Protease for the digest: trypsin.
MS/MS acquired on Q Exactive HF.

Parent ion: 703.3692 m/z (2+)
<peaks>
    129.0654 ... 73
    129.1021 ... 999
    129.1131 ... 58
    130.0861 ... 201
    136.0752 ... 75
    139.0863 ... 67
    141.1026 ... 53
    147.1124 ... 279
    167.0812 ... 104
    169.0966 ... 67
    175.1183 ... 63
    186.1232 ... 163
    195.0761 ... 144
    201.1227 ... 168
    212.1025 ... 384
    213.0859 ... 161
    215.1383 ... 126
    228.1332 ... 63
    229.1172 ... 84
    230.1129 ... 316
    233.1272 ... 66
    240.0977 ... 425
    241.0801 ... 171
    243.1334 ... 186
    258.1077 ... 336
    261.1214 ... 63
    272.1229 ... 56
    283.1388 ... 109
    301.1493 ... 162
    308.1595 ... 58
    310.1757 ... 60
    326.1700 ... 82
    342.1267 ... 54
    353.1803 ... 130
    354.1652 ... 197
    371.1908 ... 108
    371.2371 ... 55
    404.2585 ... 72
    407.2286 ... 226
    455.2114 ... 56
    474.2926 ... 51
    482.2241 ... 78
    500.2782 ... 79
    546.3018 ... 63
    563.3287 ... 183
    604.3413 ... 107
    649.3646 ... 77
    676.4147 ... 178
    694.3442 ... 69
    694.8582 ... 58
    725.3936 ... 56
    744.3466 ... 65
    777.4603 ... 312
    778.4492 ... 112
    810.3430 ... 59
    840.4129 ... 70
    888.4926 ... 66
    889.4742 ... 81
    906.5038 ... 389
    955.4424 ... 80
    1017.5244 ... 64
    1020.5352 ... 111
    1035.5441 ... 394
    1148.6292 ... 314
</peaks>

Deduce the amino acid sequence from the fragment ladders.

The precursor ion (m/z 703.3692, charge 2+) has a neutral mass of 1404.724 Da.

y ions, from the C-terminus, starting at water plus a proton (19.018):
y1 147.1124: +128.0946 = K
y2 310.1757: +163.0633 = Y
y3 407.2286: +97.0529 = P
y4 563.3287: +156.1001 = R
y5 676.4147: +113.0860 = L/I
y6 777.4603: +101.0456 = T
y7 906.5038: +129.0435 = E
y8 1035.5441: +129.0403 = E
y9 1148.6292: +113.0851 = L/I
From the final y ion to the full peptide (MH+): 257.10 = possibly A + W, or C(+57.02) + P, or E + Q (order not shown)

b series read N-terminus first; origin at a proton (1.007):
b2 258.1077: +257.1004 = possibly A + W, or C(+57.02) + P, or E + Q (order not shown)
b3 371.1908: +113.0831 = L/I

So far the sequence reads [257.1004 Da]LEETLRPYK, with masses in place of the unread parts. L stands for leucine or isoleucine, which have the same mass.

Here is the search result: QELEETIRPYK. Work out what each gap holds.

The gap of 257.1004 is QE, calculated 257.101.
The whole peptide comes to 1404.725 Da, against 1404.724 measured.

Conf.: secure, 99%
Ions assigned: 129.1021 is y1-H2O | 129.1131 is imm(R) | 130.0861 is y1-NH3 | 136.0752 is imm(Y) | 147.1124 is y1 | 215.1383 is int TI | 230.1129 is a2 | 233.1272 is int PY-CO | 240.0977 is b2-H2O | 241.0801 is b2-NH3 | 243.1334 is int EL | 258.1077 is b2 | 261.1214 is int PY | 310.1757 is y2 | 353.1803 is b3-H2O | 354.1652 is b3-NH3 | 371.1908 is b3 | 371.2371 is int TIR | 407.2286 is y3 | 482.2241 is b4-H2O | 500.2782 is int ETIR | 546.3018 is y4-NH3 | 563.3287 is y4 | 676.4147 is y5 | 694.8582 is prec-NH3(2+) | 777.4603 is y6 | 888.4926 is y7-H2O | 889.4742 is y7-NH3 | 906.5038 is y7 | 1035.5441 is y8 | 1148.6292 is y9